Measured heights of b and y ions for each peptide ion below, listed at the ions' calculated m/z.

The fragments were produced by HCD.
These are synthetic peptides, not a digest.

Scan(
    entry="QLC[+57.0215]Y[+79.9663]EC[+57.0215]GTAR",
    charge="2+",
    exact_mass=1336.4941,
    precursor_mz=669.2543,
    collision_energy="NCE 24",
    peaks=[(175.119,14,"y1"),(242.150,15,"b2"),(246.156,12,"y2"),(347.204,4,"y3"),(402.181,2,"b3"),(404.225,27,"y4"),(548.683,100,"y8^2"),(564.256,28,"y5"),(605.225,10,"y9^2"),(693.298,30,"y6"),(774.253,3,"b5"),(936.328,40,"y7"),(1096.359,36,"y8")]
)

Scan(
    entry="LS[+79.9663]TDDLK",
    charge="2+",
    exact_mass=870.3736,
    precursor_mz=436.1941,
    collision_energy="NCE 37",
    peaks=[(147.113,79,"y1"),(260.197,100,"y2"),(281.090,2,"b2"),(375.224,29,"y3"),(490.251,19,"y4"),(591.298,10,"y5")]
)

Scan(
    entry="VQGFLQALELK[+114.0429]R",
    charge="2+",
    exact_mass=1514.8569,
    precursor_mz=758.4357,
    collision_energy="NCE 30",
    peaks=[(175.119,20,"y1"),(228.134,55,"b2"),(285.156,53,"b3"),(417.257,28,"y2"),(432.224,34,"b4"),(530.341,34,"y3"),(545.308,14,"b5"),(644.872,14,"y10^2"),(659.383,41,"y4"),(708.902,11,"y11^2"),(772.468,70,"y5"),(843.505,99,"y6"),(971.563,100,"y7"),(1084.647,86,"y8"),(1231.716,11,"y9"),(1288.737,77,"y10")]
)

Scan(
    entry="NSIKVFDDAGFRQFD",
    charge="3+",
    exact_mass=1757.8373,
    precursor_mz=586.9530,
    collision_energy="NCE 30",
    peaks=[(134.045,41,"y1"),(202.082,18,"b2"),(281.113,12,"y2"),(315.166,12,"b3"),(385.185,4,"y6^2"),(460.230,12,"b8^2"),(542.330,9,"b5"),(565.273,23,"y4"),(712.341,37,"y5"),(722.846,9,"y12^2"),(739.873,18,"b13^2"),(769.363,100,"y6"),(779.388,8,"y13^2"),(840.400,19,"y7"),(919.452,24,"b8"),(955.427,8,"y8"),(1070.454,6,"y9"),(1217.522,6,"y10")]
)

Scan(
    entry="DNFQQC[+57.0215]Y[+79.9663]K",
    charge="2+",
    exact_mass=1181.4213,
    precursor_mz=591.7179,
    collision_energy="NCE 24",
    peaks=[(147.113,12,"y1"),(230.077,100,"b2"),(377.146,34,"b3"),(390.142,19,"y2"),(403.649,8,"y5^2"),(477.183,88,"y6^2"),(505.204,11,"b4"),(534.204,13,"y7^2"),(550.173,63,"y3"),(633.263,7,"b5"),(678.232,61,"y4"),(806.290,35,"y5"),(953.359,65,"y6")]
)

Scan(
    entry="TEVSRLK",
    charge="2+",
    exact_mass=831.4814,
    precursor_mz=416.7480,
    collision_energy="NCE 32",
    peaks=[(147.113,9,"y1"),(231.098,36,"b2"),(260.197,3,"y2"),(301.703,5,"y5^2"),(366.224,3,"y6^2"),(503.330,39,"y4"),(573.299,3,"b5"),(602.398,100,"y5"),(731.441,18,"y6")]
)

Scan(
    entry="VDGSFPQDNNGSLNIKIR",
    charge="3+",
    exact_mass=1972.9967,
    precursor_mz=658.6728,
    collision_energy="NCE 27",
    peaks=[(175.119,3,"y1"),(215.103,7,"b2"),(272.124,2,"b3"),(288.203,2,"y2"),(359.156,3,"b4"),(416.298,2,"y3"),(506.225,3,"b5"),(564.828,2,"y10^2"),(622.341,3,"y11^2"),(643.425,3,"y5"),(686.371,4,"y12^2"),(734.897,100,"y13^2"),(756.509,2,"y6"),(808.431,13,"y14^2"),(851.947,3,"y15^2"),(880.458,17,"y16^2"),(900.562,2,"y8"),(937.971,18,"y17^2"),(1128.648,1,"y10"),(1243.675,2,"y11")]
)

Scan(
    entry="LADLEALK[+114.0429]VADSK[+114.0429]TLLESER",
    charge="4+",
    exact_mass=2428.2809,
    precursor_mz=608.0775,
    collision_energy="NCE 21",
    peaks=[(175.119,3,"y1"),(185.128,28,"b2"),(300.155,11,"b3"),(304.162,2,"y2"),(317.164,8,"y5^2"),(373.706,2,"y6^2"),(391.194,13,"y3"),(413.239,6,"b4"),(424.230,2,"y7^2"),(484.774,11,"b8^2"),(487.923,2,"y12^3"),(520.236,32,"y4"),(534.308,5,"b9^2"),(542.282,11,"b5"),(545.299,3,"y8^2"),(568.636,14,"y13^3"),(569.827,6,"b10^2"),(588.815,10,"y9^2"),(599.663,7,"b15^3"),(606.330,8,"y14^3"),(613.319,16,"b6"),(627.340,6,"b11^2"),(630.009,11,"y15^3"),(633.320,33,"y5"),(637.358,11,"b16^3"),(646.328,25,"y10^2"),(673.023,11,"y16^3"),(680.372,3,"b17^3"),(681.847,48,"y11^2"),(710.718,11,"y17^3"),(726.403,17,"b7"),(731.381,46,"y12^2"),(746.404,10,"y6"),(749.061,100,"y18^3"),(772.740,49,"y19^3"),(791.925,3,"b13^2"),(842.449,5,"b14^2"),(847.452,11,"y7"),(852.450,13,"y13^2"),(898.991,7,"b15^2"),(908.992,4,"y14^2"),(944.510,10,"y15^2"),(955.533,4,"b16^2"),(968.541,9,"b8"),(1009.032,5,"y16^2")]
)

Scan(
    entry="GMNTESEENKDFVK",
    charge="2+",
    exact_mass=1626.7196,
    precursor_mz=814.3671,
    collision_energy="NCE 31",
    peaks=[(147.113,48,"y1"),(189.069,25,"b2"),(246.181,24,"y2"),(303.112,22,"b3"),(393.250,32,"y3"),(404.160,21,"b4"),(508.277,25,"y4"),(533.202,8,"b5"),(548.269,8,"y9^2"),(612.791,7,"y10^2"),(618.246,6,"b11^2"),(620.234,2,"b6"),(636.372,8,"y5"),(663.315,32,"y11^2"),(720.336,65,"y12^2"),(750.414,20,"y6"),(785.856,8,"y13^2"),(879.457,25,"y7"),(1008.500,23,"y8"),(1095.532,100,"y9"),(1224.574,47,"y10"),(1235.484,21,"b11"),(1325.622,28,"y11"),(1382.553,15,"b12"),(1439.665,10,"y12"),(1481.621,14,"b13")]
)